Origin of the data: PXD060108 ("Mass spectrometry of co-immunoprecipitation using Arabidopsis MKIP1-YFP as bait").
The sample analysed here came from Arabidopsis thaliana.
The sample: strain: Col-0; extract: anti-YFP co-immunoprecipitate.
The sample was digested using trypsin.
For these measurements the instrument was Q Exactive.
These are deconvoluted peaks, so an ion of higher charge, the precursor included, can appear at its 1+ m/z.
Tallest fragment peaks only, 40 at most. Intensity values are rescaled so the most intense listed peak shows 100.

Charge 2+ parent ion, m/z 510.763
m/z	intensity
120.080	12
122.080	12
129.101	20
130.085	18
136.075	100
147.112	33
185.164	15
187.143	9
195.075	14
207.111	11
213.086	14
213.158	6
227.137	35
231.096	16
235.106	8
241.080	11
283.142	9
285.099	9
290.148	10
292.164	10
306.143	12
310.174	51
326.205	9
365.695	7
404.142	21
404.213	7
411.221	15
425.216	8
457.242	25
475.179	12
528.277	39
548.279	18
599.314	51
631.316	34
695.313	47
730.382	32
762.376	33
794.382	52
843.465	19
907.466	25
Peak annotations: 147.112 -> y1 +K | 310.174 -> y2 +Y | 411.221 -> y3 +T | 548.279 -> y4 +H | 695.313 -> y5 +M(ox) | 794.382 -> y6 +V | 907.466 -> y7 +L | 227.137 -> b2 +(ac)-AL | 326.205 -> b3 +V | 129.101 -> y1-18 | 130.085 -> y1-17 | 292.164 -> y2-18 | 631.316 -> y5-64 | 730.382 -> y6-64 | 843.465 -> y7-64 | 185.164 -> LV-28 internal | 213.158 -> LV internal | 285.099 -> M(ox)H internal | 136.075 -> imm. Y
Putative IDs:
1. (ac)-ALVM(ox)HTYK, 99%
Elemental formula: C46H73N11O13S | Monoisotopic mass: 1019.5110 Da | Bond coverage: 7 of 7 | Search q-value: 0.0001 | From protein: Probable elongation factor 1-gamma 2 (At1g57720, Q9FVT2) | Protein positions: 2-9 | Organism: Arabidopsis thaliana | Precursor neutral mass: 1019.511 Da | Stretches of unproven order: none